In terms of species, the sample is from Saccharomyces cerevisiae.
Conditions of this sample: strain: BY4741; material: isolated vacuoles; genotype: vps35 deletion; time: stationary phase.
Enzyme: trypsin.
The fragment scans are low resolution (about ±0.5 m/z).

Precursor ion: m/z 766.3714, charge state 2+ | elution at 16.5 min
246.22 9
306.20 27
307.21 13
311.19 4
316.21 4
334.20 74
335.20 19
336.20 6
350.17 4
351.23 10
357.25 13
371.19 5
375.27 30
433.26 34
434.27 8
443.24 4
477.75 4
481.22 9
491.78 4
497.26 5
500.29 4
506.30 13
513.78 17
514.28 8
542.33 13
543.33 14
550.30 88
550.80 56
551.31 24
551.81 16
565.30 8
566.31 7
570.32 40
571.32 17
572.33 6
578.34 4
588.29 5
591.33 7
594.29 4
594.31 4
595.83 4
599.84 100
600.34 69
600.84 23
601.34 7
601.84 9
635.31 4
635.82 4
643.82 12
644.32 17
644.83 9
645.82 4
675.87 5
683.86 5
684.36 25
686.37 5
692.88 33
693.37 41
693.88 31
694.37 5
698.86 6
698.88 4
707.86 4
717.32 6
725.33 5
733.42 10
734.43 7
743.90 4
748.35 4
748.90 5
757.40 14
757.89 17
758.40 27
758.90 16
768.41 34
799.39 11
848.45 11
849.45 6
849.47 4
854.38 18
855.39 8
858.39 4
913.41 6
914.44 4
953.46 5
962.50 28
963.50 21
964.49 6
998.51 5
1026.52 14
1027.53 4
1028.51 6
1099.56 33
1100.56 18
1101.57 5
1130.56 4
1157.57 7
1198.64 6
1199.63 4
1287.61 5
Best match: FWVHNDNLMEVK
Match probability: 99%
Chemical formula: C70H102N18O19S
Calculated monoisotopic mass: 1530.7289 Da
Error: -0.4 ppm
Share of listed intensity explained: 52%
Cleavages seen: 10 of 11
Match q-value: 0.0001
Source protein: Vacuolar transporter chaperone complex subunit 2 (VTC2, P43585)
Protein positions: 208-219
Order taken from the database: V11-K12
Ion assignments:
246.22,y_2
375.27,y_3
506.30,y_4
733.42,y_6
848.45,y_7
962.50,y_8
1099.56,y_9
550.30,y_9 2+
1198.64,y_10
599.84,y_10 2+
692.88,y_11 2+
334.20,b_2
433.26,b_3
570.32,b_4
684.36,b_5
799.39,b_6
913.41,b_7
1026.52,b_8
513.78,b_8 2+
1157.57,b_9
643.82,b_10 2+
357.25,y_3-H2O
316.21,b_2-H2O
306.20,a_2
542.33,a_4
998.51,a_8
757.40,parent-H2O 2+
434.27,b_3 isotope
571.32,b_4 isotope
849.45,y_7 isotope
914.44,b_7 isotope
963.50,y_8 isotope
1027.53,b_8 isotope
1100.56,y_9 isotope
1199.63,y_10 isotope